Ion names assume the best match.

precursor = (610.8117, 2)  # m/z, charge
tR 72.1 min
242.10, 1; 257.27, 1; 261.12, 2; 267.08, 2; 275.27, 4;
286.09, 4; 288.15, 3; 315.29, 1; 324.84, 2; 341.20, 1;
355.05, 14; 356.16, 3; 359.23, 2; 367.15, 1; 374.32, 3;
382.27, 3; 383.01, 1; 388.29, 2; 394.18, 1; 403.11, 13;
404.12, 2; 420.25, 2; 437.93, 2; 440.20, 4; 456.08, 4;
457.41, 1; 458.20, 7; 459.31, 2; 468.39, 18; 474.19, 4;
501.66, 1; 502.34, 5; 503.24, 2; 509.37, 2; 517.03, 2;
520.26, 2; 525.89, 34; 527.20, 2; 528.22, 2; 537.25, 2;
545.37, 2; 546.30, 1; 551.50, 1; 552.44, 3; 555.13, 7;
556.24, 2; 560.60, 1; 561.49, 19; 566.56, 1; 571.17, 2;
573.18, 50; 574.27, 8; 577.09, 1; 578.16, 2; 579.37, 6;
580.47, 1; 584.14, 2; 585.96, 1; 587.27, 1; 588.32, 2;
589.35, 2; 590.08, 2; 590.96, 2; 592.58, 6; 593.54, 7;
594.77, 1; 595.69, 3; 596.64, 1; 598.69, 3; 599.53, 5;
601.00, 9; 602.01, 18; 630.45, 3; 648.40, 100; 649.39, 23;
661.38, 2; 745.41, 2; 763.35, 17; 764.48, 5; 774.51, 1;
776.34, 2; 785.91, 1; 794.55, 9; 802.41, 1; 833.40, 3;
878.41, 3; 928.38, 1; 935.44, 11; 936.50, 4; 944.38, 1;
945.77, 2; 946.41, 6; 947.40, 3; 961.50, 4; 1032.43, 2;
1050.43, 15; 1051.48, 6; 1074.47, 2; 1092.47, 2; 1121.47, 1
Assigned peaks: y2 275.27, y5 648.40, y6 763.35, y6^2 382.27, y7 878.41, y8 935.44, y8^2 468.39, y9 1050.43, y9^2 525.89, y10^2 561.49, b3 286.09, b5 458.20, b6 573.18, b8 833.40, b9 946.41, b10 1074.47, y9-H2O 1032.43, b6-H2O 555.13, prec-H2O^2 602.01, b5 M+1 459.31, b6-H2O M+1 556.24, b6 M+1 574.27, y5 M+1 649.39, y6 M+1 764.48, y8 M+1 936.50, b9 M+1 947.40, y9 M+1 1051.48
Leading candidate: VADGDDPYIKK, low; alternatively VADGDDPYLKK, low
The I/L forms fit the peaks equally well.
Precursor neutral mass: 1219.609 Da

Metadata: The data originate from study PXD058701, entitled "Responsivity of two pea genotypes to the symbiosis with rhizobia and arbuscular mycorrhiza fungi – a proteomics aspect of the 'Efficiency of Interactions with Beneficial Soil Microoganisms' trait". Organism: Lathyrus oleraceus. Roots ground frozen, phenol extraction with methanol/ammonium acetate precipitation, TCEP/iodoacetamide, trypsin digestion, C18 stage-tip cleanup; label-free nanoLC (PepMap C18) DDA on LTQ-Orbitrap XL. The sample was digested using trypsin. MS/MS fragmentation: CID. Expect fragment mass errors of up to 0.5 m/z.